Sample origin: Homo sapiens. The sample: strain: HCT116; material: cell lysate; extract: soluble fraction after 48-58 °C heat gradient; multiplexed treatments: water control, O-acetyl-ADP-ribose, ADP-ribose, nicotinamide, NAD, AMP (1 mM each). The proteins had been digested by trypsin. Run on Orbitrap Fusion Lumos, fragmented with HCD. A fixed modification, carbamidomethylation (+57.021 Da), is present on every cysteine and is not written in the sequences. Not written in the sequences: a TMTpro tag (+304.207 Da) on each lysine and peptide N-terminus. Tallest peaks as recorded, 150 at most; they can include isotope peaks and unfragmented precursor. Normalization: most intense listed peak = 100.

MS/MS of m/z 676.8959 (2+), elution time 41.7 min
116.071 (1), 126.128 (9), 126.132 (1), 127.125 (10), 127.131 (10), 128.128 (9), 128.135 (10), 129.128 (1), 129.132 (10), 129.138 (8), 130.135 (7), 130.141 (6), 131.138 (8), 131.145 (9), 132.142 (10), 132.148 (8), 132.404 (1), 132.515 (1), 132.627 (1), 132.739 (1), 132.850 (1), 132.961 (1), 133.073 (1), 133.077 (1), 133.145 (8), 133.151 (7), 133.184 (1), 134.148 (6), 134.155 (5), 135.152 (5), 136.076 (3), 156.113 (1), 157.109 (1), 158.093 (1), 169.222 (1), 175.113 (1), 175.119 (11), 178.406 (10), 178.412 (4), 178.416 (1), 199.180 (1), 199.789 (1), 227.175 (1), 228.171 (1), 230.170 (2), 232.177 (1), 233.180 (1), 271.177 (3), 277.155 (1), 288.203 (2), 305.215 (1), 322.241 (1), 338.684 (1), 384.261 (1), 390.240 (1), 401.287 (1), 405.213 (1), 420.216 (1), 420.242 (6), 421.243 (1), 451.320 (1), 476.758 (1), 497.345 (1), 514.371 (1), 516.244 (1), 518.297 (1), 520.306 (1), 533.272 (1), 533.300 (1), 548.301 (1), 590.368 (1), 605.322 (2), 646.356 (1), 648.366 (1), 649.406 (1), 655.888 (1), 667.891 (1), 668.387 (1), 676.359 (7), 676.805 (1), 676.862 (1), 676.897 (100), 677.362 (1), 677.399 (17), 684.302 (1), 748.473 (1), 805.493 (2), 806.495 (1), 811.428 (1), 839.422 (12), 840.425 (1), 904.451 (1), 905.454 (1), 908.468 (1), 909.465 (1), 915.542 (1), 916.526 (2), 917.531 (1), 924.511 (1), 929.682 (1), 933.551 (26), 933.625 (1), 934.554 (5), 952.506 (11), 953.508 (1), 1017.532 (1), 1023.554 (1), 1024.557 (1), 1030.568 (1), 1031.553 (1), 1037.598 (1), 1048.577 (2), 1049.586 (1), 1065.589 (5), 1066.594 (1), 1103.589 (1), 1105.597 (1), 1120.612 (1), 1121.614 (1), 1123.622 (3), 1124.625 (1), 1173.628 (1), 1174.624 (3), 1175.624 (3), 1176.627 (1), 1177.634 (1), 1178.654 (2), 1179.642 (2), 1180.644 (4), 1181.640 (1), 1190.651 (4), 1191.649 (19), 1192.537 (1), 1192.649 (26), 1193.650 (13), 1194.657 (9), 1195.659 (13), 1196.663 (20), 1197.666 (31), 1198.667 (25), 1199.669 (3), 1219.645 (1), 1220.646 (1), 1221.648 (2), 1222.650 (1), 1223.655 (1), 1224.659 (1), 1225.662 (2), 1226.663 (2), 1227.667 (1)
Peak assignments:
m/z 175.119: y1 +R
m/z 288.203: y2 +L
m/z 401.287: y3 +I
m/z 514.371: y4 +L
m/z 748.473: y6 +AY
m/z 805.493: y7 +G
m/z 933.551: y8 +Q
m/z 420.242: b1 +D
m/z 548.301: b2 +Q
m/z 605.322: b3 +G
m/z 839.422: b5 +AY
m/z 952.506: b6 +L
m/z 1065.589: b7 +I
m/z 157.109: y1-H2O
m/z 158.093: y1-NH3
m/z 271.177: y2-NH3
m/z 384.261: y3-NH3
m/z 497.345: y4-NH3
m/z 916.526: y8-NH3
m/z 520.306: a2
m/z 811.428: a5
m/z 924.511: a6
m/z 1037.598: a7
m/z 667.891: parent-H2O++
m/z 676.897: parent++
m/z 390.240: int(YLI)
m/z 405.213: int(GAYL)
m/z 136.076: imm Y
m/z 305.215: whole tag
m/z 126.128: tag reporter
m/z 126.132: tag reporter
m/z 127.125: tag reporter
m/z 127.131: tag reporter
m/z 128.128: tag reporter
m/z 128.135: tag reporter
m/z 129.128: tag reporter
m/z 129.132: tag reporter
m/z 129.138: tag reporter
m/z 130.135: tag reporter
m/z 130.141: tag reporter
m/z 131.138: tag reporter
m/z 131.145: tag reporter
m/z 132.142: tag reporter
m/z 132.148: tag reporter
m/z 133.145: tag reporter
m/z 133.151: tag reporter
m/z 134.148: tag reporter
m/z 134.155: tag reporter
m/z 135.152: tag reporter
m/z 421.243: b1 isotope
m/z 677.399: parent++ isotope
m/z 806.495: y7 isotope
m/z 840.425: b5 isotope
m/z 917.531: y8-NH3 isotope
m/z 934.554: y8 isotope
m/z 953.508: b6 isotope
m/z 1066.594: b7 isotope
Best match: DQGAYLILR (0.99)
Monoisotopic mass: 1351.7784 Da
Intensity explained: 60%
Source protein: Protein HGH1 homolog (HGH1, Q9BTY7)
Position in protein: 308-316
Stretches of unproven order: A4-Y5